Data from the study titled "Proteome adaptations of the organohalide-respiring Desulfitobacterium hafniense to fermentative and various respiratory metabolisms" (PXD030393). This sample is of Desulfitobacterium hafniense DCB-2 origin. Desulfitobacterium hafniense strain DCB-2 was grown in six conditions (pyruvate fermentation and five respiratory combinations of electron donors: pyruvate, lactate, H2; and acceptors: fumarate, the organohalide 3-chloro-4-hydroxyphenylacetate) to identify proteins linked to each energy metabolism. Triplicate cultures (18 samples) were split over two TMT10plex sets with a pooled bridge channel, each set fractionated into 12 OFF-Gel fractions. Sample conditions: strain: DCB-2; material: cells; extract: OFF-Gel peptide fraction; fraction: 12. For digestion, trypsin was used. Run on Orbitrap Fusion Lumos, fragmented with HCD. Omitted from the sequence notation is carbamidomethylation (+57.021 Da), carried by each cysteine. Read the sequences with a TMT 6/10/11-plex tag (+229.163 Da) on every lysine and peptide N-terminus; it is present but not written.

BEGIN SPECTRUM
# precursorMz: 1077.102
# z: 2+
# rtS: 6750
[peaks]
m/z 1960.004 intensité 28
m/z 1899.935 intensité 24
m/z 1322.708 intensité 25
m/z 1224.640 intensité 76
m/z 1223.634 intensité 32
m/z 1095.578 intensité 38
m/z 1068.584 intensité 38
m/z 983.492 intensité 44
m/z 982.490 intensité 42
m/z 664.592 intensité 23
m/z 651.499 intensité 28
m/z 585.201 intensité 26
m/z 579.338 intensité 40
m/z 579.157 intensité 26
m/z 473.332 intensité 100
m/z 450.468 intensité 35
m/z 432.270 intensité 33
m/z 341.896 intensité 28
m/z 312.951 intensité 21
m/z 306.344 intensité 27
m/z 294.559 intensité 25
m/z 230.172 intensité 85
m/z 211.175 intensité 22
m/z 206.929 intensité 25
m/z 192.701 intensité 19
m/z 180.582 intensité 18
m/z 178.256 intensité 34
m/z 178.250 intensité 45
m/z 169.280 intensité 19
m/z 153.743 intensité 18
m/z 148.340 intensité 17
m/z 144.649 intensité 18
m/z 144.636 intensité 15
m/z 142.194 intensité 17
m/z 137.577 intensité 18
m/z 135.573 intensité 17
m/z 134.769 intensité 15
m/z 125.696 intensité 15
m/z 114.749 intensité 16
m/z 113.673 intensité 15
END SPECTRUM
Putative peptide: TTFQW[Dioxidation]GIQVPFNPK
Assignment confidence: 85%
Formula: C96[13C]8H155N21[15N]2O26; Intensity explained: 40%; Protein: Methionine--tRNA ligase (metG, B8FY31); Protein positions: 206-219; Species: Desulfitobacterium hafniense; Precursor neutral mass: 2152.189 Da
What each peak is: y2 473.332, b2 432.270, b3 579.338, b6 982.490, b7 1095.578, b8 1223.634, b9 1322.708, prec-NH3++ 1068.584, intact tag 230.172, b6 iso1 983.492